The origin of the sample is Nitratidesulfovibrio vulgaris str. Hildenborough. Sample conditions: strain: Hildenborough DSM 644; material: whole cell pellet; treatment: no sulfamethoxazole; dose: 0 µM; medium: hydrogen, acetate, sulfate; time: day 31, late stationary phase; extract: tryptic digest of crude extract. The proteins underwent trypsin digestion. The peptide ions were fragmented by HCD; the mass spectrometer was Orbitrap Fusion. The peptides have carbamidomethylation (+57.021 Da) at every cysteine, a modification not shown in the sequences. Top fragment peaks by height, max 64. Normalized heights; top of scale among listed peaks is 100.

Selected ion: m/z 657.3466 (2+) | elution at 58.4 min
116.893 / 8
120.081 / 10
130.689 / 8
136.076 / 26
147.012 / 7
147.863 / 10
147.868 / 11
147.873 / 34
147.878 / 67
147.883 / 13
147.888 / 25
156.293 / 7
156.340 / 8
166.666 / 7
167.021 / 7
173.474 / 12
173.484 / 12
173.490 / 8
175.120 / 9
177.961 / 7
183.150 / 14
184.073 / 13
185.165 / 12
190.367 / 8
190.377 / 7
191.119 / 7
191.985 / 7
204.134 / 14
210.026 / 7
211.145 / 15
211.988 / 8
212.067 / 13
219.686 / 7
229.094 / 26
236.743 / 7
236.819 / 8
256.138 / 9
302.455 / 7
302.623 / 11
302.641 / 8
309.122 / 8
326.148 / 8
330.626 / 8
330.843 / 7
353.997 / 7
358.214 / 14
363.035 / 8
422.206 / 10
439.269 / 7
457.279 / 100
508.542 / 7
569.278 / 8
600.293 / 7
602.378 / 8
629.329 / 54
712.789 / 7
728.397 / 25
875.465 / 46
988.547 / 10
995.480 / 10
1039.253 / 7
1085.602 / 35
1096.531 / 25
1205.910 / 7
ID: NNPLFVGDPGVGK
Estimated confidence: secure
Elemental formula: C59H92N16O18
Monoisotopic mass: 1312.6776 Da
Error: +0.8 ppm
Share of listed intensity explained: 41%
Cleavages seen: 7 of 12
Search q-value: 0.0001
Protein match: ATP-dependent Clp protease, ATP-binding subunit ClpA (clpA, Q72BN3)
Organism: Nitratidesulfovibrio vulgaris
Observed mass: 1312.679 Da
Peaks accounted for: Imm-F 120.081 | y2 204.134 | b2-NH3 212.067 | b2 229.094 | b3-NH3 309.122 | b3 326.148 | PLF internal 358.214 | b4-NH3 422.206 | y5 457.279 | b5-NH3 569.278 | y7 629.329 | y8 728.397 | y9 875.465 | y10 988.547 | y11 1085.602